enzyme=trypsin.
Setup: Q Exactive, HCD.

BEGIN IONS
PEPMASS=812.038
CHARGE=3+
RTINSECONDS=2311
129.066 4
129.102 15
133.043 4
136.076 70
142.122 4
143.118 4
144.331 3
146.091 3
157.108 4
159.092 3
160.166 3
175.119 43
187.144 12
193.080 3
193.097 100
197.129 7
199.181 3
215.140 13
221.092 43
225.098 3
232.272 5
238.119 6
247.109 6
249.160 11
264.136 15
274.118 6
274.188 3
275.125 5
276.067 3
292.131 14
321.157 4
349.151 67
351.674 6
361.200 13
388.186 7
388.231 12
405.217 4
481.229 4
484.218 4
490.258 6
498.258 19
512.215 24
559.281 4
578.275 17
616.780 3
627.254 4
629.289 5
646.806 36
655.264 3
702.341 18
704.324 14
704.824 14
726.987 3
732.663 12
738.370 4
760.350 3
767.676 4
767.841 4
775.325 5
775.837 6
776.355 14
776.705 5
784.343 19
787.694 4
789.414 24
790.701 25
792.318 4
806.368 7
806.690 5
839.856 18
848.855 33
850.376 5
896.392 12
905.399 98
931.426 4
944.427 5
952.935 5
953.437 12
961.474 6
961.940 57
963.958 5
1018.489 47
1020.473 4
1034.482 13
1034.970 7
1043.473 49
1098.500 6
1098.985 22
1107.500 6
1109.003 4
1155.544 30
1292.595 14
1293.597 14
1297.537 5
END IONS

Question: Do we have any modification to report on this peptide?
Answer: Yes, this peptide carries carbamidomethylation on C8.

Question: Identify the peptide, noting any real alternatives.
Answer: GYQYILEC[Carbamidomethyl]DHHGGDYKHWR
Confidence: confident, 99%
Other possibilities: none in contention

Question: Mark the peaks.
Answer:
mz,ion
193.097,a2
905.399,y14^2+
136.076,Y immonium
349.151,b3
961.940,y15^2+
1043.473,y16^2+
1018.489,y8
175.119,y1
221.092,b2
646.806,y10^2+
848.855,y13^2+
1155.544,y9
512.215,b4
789.414,y5
1098.985,y17-17^2+
498.258,y3
784.343,y12^2+
839.856,y13-18^2+
578.275,y9^2+
264.136,int. YQ-28
704.824,y11^2+ 13C
292.131,int. YQ
1293.597,y10 13C
1292.595,y10
704.324,y11^2+
361.200,y2
896.392,y14-18^2+
953.437,y15-17^2+
1034.970,y16-17^2+
1098.500,y17-18^2+
1107.500,y17^2+
961.474,y7
952.935,y15-18^2+
775.325,y12-18^2+
275.125,int. HH
944.427,y7-17
157.108,y1-18
321.157,a3
133.043,C(cam) immonium
405.217,int. QYI
484.218,a4
481.229,y7^2+
276.067,int. C[Carbamidomethyl]D
159.092,W immonium

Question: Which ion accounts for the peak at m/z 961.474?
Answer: The m/z 961.474 peak is y7, meaning the last 7 residues (GDYKHWR), charge 1+.

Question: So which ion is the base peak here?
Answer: m/z 193.097: a2, the first 2 residues (GY), charge 1+, minus CO.

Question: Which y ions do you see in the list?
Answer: y1, y2, y3, y5, y7, y8, y9, y10, y11, y12, y13, y14, y15, y16 and y17.

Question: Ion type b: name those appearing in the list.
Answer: b2, b3 and b4.